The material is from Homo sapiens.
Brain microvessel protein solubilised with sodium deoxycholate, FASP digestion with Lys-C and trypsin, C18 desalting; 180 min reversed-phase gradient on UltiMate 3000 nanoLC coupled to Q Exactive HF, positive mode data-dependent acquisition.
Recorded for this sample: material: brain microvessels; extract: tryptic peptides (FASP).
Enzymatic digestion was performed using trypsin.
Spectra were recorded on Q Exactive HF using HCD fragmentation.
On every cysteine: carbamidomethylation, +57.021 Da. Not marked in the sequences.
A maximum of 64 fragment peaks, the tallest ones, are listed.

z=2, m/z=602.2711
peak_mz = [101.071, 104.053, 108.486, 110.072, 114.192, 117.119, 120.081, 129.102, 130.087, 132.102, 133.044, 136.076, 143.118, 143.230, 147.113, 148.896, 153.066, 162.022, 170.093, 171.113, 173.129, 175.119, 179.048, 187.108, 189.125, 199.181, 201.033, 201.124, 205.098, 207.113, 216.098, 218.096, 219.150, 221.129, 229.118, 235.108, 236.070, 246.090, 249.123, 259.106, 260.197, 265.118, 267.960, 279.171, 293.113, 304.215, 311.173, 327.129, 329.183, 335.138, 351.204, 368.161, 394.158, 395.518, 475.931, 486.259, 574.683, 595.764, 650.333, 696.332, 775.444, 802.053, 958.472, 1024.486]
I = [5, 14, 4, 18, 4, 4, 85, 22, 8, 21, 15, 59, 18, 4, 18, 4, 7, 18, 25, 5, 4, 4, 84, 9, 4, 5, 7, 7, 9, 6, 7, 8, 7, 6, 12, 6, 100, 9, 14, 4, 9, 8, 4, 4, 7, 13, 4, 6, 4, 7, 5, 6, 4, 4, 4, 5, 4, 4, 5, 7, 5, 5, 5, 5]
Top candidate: YETNLTFVGC, probability 0.99
PTMs: only the fixed ones
Calculated monoisotopic mass: 1202.5278 Da
Error: -0.1 ppm
Share of listed intensity explained: 51%
Cleavages seen: 6 of 9
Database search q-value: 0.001
Protein: Sarcoplasmic/endoplasmic reticulum calcium ATPase 2 (ATP2A2, P16615)
Residues: 586-595
Organism: Homo sapiens
Measured neutral mass: 1202.528 Da
Termini: one end was not made by the enzyme
Residues the ladder does not order: Y1-E2, L5-F7
Labelled peaks: 120.081: imm F, 133.044: imm C(cam), 136.076: imm Y, 179.048: y1, 216.098: int TN, 221.129: int TF-CO, 236.070: y2, 249.123: int TF, 265.118: a2, 293.113: b2, 311.173: int TNL-H2O, 329.183: int TNL, 335.138: y3, 394.158: b3, 696.332: y6